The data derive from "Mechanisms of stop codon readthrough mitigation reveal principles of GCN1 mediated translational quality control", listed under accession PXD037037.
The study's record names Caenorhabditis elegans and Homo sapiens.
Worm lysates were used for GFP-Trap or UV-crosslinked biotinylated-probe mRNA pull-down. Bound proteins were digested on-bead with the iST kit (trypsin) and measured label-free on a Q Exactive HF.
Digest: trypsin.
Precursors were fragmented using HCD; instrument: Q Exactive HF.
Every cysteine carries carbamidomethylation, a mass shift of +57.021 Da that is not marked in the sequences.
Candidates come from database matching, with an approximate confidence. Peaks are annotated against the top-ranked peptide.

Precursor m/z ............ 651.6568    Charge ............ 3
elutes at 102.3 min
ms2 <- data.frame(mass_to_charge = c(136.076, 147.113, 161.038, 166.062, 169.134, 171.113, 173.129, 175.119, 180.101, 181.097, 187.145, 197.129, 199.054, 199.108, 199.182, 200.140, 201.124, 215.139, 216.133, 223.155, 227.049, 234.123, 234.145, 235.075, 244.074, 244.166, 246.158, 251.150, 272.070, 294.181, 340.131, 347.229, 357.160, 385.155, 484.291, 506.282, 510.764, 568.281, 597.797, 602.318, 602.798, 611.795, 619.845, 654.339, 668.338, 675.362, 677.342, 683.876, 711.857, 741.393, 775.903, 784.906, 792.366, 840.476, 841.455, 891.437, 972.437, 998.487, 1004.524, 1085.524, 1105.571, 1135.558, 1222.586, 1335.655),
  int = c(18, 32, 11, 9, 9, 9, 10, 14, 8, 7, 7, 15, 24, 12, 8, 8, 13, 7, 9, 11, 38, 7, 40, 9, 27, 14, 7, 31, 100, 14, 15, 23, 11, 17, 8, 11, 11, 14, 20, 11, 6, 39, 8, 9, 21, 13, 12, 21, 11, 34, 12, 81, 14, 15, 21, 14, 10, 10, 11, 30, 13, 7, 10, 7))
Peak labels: y_1 at 147.11, y_2 at 234.15, y_3 at 347.23, y_4 at 484.29, y_8^2+ at 506.28, y_10^2+ at 619.85, y_11^2+ at 683.88, y_12^2+ at 741.39, y_13^2+ at 784.91, y_14^2+ at 841.46, b_2 at 272.07, b_3 at 385.16, y_2-H2O at 216.13, y_11-NH3^2+ at 675.36, y_13-H2O^2+ at 775.90, a_2 at 244.07, a_3 at 357.16, int LS-CO at 173.13, int LS at 201.12, int LH-CO at 223.16, int LH at 251.15
Candidates, best first: {"CQ[Ammonia-loss]LSDQQVREELHISK": 0.90}
Molecular formula: C81H133N25O29S
Calculated monoisotopic mass: 1951.9422 Da
Matched intensity: 49%
Cleavages seen: 10 of 15
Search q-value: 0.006
Organism: Caenorhabditis elegans
Order taken from the database: C1-Q2, Q7-V8, R9-L12